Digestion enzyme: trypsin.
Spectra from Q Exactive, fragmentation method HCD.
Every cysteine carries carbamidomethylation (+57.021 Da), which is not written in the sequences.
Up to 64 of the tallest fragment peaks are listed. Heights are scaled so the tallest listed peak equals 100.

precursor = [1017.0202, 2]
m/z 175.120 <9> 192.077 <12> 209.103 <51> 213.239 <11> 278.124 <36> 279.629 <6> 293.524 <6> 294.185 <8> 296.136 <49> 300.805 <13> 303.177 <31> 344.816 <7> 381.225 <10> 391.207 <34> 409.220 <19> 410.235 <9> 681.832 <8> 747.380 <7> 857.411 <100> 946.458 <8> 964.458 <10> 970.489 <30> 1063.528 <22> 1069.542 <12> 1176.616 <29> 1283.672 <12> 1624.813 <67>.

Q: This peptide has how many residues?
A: Number of residues: 19.

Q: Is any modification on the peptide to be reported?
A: Negative.

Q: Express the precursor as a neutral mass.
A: 2032.026 Da; that is (m/z − 1.00728) times 2.

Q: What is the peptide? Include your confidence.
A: AHSLPEDTLVLPPASSDQR
Match probability: 99%

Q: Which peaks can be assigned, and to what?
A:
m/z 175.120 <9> [y1] 192.077 <12> [?] 209.103 <51> [b2] 213.239 <11> [?] 278.124 <36> [b3-H2O] 279.629 <6> [?] 293.524 <6> [?] 294.185 <8> [?] 296.136 <49> [b3] 300.805 <13> [?] 303.177 <31> [y2] 344.816 <7> [?] 381.225 <10> [a4] 391.207 <34> [b4-H2O] 409.220 <19> [b4] 410.235 <9> [?] 681.832 <8> [?] 747.380 <7> [?] 857.411 <100> [y8] 946.458 <8> [b9-H2O] 964.458 <10> [b9] 970.489 <30> [y9] 1063.528 <22> [b10] 1069.542 <12> [y10] 1176.616 <29> [b11] 1283.672 <12> [y12] 1624.813 <67> [y15].